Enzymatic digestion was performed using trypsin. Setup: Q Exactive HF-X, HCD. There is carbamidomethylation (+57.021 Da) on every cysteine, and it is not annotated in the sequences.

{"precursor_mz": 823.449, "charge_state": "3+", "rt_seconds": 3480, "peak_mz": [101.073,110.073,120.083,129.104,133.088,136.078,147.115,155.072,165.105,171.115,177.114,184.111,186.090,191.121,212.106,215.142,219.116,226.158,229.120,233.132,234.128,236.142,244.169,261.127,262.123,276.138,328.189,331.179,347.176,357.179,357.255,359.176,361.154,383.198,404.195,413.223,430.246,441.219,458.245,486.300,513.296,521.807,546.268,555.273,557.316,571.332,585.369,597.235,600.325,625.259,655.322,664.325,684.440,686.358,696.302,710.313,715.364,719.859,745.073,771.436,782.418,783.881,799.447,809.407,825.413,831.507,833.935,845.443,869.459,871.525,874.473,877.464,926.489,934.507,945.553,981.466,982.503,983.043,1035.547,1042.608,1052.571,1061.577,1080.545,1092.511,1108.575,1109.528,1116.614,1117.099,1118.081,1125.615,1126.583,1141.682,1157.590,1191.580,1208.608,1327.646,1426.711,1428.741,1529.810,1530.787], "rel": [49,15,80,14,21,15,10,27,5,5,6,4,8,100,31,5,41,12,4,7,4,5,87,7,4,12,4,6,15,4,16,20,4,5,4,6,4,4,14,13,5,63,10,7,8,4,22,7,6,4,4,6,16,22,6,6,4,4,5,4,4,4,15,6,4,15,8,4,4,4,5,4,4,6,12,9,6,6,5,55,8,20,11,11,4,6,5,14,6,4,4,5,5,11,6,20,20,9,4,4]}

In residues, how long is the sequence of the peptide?
Residues: 23.

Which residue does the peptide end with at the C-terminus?
That is lysine (K).

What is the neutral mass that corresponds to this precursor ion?
The calculation (m/z − 1.00728) × 3 returns 2467.325 Da.

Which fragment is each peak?
147.12 is y(1), 244.17 is y(2), 357.26 is y(3), 486.30 is y(4), 585.37 is y(5), 684.44 is y(6), 831.51 is y(7), 945.55 is y(8), 1042.61 is y(9), 521.81 is y(9)²⁺, 1141.68 is y(10), 1428.74 is y(13), 1529.81 is y(14), 833.94 is y(15)²⁺, 869.46 is y(16)²⁺, 1061.58 is y(20)²⁺, 1125.62 is y(21)²⁺, 219.12 is b(2), 347.18 is b(3), 404.20 is b(4), 1327.65 is b(13), 664.33 is b(13)²⁺, 1426.71 is b(14), 129.10 is y(1)-H2O, 226.16 is y(2)-H2O, 513.30 is y(9)-NH3²⁺, 825.41 is y(15)-NH3²⁺, 1052.57 is y(20)-H2O²⁺, 1116.61 is y(21)-H2O²⁺, 1117.10 is y(21)-NH3²⁺, 600.33 is b(6)-H2O, 655.32 is b(13)-H2O²⁺, 191.12 is a(2), 184.11 is int(PN-CO), 186.09 is int(QG), 212.11 is int(PN), 215.14 is int(TL), 229.12 is int(VE), 234.13 is int(NF-CO), 262.12 is int(NF), 276.14 is int(FQ), 328.19 is int(VVE), 359.18 is int(PNF), 458.25 is int(VPNF), 557.32 is int(PNFVV), 686.36 is int(PNFVVE), 101.07 is Q immonium, 110.07 is H immonium, 120.08 is F immonium

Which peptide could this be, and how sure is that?
1. AFQGTLLAHTDGDVPNFVVEIPK	secure, 99%

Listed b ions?
b2, b3, b4, b13 and b14.

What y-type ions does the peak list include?
y1, y2, y3, y4, y5, y6, y7, y8, y9, y10, y13, y14, y15, y16, y20 and y21.

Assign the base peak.
The annotation at m/z 191.121 is a(2), which stands for the first 2 residues (AF), charge 1+, minus CO.